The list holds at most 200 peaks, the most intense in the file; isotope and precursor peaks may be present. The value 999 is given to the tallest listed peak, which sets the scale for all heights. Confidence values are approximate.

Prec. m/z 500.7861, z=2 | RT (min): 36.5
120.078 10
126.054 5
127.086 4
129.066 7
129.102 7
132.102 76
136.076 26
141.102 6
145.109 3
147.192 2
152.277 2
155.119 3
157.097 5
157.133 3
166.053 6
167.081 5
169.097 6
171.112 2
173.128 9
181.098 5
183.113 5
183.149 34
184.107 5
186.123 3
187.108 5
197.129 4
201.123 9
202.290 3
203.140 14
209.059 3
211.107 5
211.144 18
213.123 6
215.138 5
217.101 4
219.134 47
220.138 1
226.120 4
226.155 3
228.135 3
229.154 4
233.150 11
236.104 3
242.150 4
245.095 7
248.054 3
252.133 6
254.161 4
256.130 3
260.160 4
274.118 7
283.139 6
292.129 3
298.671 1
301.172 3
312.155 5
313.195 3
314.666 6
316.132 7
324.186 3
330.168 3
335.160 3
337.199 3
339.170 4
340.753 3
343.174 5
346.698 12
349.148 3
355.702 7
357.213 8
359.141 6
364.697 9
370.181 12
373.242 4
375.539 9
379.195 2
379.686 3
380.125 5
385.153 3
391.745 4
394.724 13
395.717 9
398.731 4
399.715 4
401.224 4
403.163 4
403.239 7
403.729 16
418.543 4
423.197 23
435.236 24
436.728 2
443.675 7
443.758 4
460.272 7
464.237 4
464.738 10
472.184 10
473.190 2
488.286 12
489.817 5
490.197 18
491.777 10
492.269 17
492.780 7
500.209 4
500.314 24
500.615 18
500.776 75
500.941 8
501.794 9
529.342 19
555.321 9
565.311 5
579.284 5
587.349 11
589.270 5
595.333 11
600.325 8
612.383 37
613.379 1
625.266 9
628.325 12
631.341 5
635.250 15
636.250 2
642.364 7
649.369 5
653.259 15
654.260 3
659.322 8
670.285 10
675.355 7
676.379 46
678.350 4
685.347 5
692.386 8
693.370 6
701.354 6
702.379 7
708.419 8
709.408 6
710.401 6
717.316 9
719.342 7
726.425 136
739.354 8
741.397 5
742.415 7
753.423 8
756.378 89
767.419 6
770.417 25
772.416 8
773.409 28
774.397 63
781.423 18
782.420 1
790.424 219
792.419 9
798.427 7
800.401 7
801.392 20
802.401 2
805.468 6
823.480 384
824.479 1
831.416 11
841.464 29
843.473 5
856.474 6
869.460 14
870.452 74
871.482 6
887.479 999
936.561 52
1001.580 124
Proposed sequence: LPNM(ox)RIGAL (confidence 0.99)
Modifications: oxidation on M4
Chemical formula: C43H77N13O12S
Bonds covered: 8 of 8
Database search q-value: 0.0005
Protein match: Tyrosine-protein kinase JAK2 (JAK2, O60674)
Residues: 822-830
Neutral mass: 999.558 Da
Ion assignments: 887.479 -> y8; 823.480 -> y8-CH4SO; 790.424 -> y7; 726.425 -> y7-CH4SO; 132.102 -> y1; 870.452 -> y8-NH3; 676.379 -> y6; 612.383 -> y6-CH4SO; 183.149 -> a2; 435.236 -> b8^2; 529.342 -> y5; 211.144 -> b2; 492.269 -> prec-NH3^2; 203.140 -> y2; 869.460 -> b8; 628.325 -> b5; 491.777 -> prec-H2O^2; 395.717 -> y7^2; 600.325 -> a5; 129.066 -> internal GA; 798.427 -> b7; 805.468 -> b8-CH4SO; 314.666 -> b5^2; 359.141 -> internal PNM(ox); 741.397 -> b6; 685.347 -> internal PNM(ox)RIG; 260.160 -> y3; 242.150 -> y3-H2O; 399.715 -> b7^2; 373.242 -> y4; 171.112 -> internal IG; 824.479 -> y8-CH4SO 13C

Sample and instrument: Organism(s): Homo sapiens. Sample details: strain: C1R.B*07:02; material: B-lymphoblastoid cells; genotype: transfected with HLA-B*07:02; treatment: uninfected; extract: HLA class I peptides immunopurified with W6/32 antibody; fraction: pool 3. Which protease was used? None; the peptides were measured undigested. The peptides were measured on Q Exactive.